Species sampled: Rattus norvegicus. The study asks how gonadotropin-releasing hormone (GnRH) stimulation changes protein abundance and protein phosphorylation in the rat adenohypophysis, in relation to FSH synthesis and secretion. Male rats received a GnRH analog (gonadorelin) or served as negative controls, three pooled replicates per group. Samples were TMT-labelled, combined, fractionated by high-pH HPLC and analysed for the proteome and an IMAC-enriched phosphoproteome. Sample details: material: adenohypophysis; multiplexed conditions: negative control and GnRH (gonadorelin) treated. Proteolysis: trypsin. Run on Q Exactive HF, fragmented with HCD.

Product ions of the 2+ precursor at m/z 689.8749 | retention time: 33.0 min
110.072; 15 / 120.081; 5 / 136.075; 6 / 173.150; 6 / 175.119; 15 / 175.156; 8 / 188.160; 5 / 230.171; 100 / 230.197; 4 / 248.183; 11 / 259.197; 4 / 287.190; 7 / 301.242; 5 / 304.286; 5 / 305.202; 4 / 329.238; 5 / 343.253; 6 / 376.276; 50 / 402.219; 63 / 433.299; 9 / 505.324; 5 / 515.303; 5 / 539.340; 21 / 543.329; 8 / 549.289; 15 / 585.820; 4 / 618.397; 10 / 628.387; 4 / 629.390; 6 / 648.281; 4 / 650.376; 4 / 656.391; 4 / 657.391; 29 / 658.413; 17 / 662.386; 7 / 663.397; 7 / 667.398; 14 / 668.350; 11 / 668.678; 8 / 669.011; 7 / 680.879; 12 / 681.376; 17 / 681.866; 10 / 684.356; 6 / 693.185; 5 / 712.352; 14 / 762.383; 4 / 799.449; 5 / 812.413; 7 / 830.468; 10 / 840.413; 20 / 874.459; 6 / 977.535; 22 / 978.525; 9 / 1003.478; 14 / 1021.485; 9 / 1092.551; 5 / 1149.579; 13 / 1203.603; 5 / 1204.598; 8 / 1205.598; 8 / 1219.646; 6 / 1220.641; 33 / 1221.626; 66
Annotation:
376.276: y1 +K(tmt)
539.340: y2 +Y
667.398: y3 +Q
830.468: y4 +Y
977.535: y5 +F
1092.551: y6 +D
287.190: b1 +(tmt)-G
402.219: b2 +D
549.289: b3 +F
712.352: b4 +Y
840.413: b5 +Q
1003.478: b6 +Y
650.376: y3-NH3
259.197: a1
684.356: a4
812.413: a5
680.879: precursor-H2O^2
120.081: immonium F
136.075: immonium Y
230.171: tag ion
681.376: precursor-H2O^2 iso1
Candidate: (tmt)-GDFYQYK(tmt)
Conf.: 0.99
Mods: a TMT 6/10/11-plex tag on the N-terminus and a TMT 6/10/11-plex tag on K7
Molecular formula: C60[13C]8H97N11[15N]2O17
Intensity explained: 50%
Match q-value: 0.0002
Precursor neutral mass: 1377.735 Da